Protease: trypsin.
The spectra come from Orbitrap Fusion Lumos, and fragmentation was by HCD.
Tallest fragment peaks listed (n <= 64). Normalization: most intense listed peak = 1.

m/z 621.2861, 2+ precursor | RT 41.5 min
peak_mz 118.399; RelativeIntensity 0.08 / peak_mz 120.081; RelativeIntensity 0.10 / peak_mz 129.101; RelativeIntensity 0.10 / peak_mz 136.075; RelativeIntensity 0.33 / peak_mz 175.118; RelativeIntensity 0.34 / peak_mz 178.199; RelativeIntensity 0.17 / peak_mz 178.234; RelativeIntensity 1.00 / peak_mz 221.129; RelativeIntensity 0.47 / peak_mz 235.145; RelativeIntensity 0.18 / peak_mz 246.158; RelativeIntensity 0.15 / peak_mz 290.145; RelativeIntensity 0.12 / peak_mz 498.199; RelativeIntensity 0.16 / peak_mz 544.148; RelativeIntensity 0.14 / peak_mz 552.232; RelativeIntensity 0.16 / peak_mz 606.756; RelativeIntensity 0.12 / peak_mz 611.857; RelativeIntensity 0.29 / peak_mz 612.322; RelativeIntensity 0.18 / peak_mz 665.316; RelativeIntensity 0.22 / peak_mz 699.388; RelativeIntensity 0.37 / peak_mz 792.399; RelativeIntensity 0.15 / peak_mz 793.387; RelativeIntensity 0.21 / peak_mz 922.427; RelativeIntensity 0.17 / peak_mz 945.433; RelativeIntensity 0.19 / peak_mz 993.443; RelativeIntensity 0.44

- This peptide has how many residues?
  The peptide is 10 residues long.

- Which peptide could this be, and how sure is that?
  TFAEQLMMDR (prob. 99%)

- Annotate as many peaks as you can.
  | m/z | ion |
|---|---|
| 120.08 | imm. F |
| 175.12 | y(1) |
| 221.13 | a(2) |
| 290.15 | y(2) |
| 552.23 | y(4) |
| 665.32 | y(5) |
| 922.43 | y(7) |
| 993.44 | y(8) |